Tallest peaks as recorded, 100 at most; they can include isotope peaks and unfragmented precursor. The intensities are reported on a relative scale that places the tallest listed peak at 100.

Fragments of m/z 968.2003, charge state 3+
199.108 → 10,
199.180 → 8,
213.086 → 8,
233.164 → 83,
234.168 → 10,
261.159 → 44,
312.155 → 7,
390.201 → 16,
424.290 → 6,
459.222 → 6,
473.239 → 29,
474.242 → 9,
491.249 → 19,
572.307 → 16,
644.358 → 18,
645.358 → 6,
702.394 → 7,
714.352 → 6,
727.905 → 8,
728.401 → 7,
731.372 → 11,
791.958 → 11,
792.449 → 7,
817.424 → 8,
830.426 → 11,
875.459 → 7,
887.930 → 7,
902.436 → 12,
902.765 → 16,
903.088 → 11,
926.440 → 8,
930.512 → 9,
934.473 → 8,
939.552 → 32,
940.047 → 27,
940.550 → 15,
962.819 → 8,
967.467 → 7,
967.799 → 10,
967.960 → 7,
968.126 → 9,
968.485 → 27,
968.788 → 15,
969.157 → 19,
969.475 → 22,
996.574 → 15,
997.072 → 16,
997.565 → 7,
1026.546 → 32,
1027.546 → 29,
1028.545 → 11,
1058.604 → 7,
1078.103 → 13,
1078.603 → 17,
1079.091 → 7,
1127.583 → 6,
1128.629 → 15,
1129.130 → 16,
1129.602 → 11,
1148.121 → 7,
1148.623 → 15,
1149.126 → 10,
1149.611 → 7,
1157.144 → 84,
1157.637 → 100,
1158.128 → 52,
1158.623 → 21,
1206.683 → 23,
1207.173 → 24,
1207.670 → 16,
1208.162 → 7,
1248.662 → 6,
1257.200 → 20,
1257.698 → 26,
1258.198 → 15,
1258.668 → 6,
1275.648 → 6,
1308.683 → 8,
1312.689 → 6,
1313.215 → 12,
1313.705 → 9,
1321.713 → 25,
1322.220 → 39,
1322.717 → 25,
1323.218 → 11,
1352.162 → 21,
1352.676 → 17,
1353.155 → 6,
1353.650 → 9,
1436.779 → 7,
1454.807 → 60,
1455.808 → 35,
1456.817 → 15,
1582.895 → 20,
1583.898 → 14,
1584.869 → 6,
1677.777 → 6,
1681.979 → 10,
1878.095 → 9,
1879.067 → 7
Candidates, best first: {"FIETVGTYNPVVKPAEVKIDEELALK": "99%"}
Calculated monoisotopic mass: 2901.5739 Da | Precursor mass error: +1.8 ppm | Matched intensity: 63% | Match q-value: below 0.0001 | Measured neutral mass: 2901.579 Da
Peaks accounted for: 233.164 = a(2), 234.168 = a(2) isotope, 261.159 = b(2), 390.201 = b(3), 424.290 = int. PVVK, 473.239 = b(4)-H2O, 474.242 = b(4)-H2O isotope, 491.249 = b(4), 572.307 = b(5)-H2O, 702.394 = y(6), 727.905 = y(13)++, 728.401 = y(13)++ isotope, 791.958 = y(14)++, 817.424 = y(7), 930.512 = y(8), 939.552 = y(17)++, 940.047 = y(17)++ isotope, 940.550 = y(17)++ 2nd isotope, 996.574 = y(18)++, 997.072 = y(18)++ isotope, 997.565 = y(18)++ 2nd isotope, 1058.604 = y(9), 1078.103 = y(19)++, 1078.603 = y(19)++ isotope, 1128.629 = y(20)++, 1129.130 = y(20)++ isotope, 1148.121 = y(21)-H2O++, 1148.623 = y(21)-NH3++, 1149.126 = y(21)-NH3++ isotope, 1157.144 = y(21)++, 1157.637 = y(21)++ isotope, 1206.683 = y(22)++, 1257.200 = y(23)++, 1257.698 = y(23)++ isotope, 1258.198 = y(23)++ 2nd isotope, 1312.689 = y(24)-H2O++, 1313.215 = b(24)-H2O++, 1321.713 = y(24)++, 1322.220 = y(24)++ isotope, 1322.717 = y(24)++ 2nd isotope, 1323.218 = y(24)++ 3rd isotope, 1436.779 = y(13)-H2O, 1454.807 = y(13), 1455.808 = y(13) isotope, 1456.817 = y(13) 2nd isotope, 1582.895 = y(14), 1583.898 = y(14) isotope, 1681.979 = y(15), 1878.095 = y(17)

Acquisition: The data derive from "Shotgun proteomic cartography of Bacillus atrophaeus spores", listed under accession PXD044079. Sample from Bacillus atrophaeus ATCC 9372. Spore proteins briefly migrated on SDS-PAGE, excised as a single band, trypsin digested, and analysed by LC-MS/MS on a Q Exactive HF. Sample conditions: strain: ATCC 9372; material: spores; extract: SDS-PAGE single band, trypsin digest. Proteins were proteolysed with trypsin. Analysis was carried out on Q Exactive HF.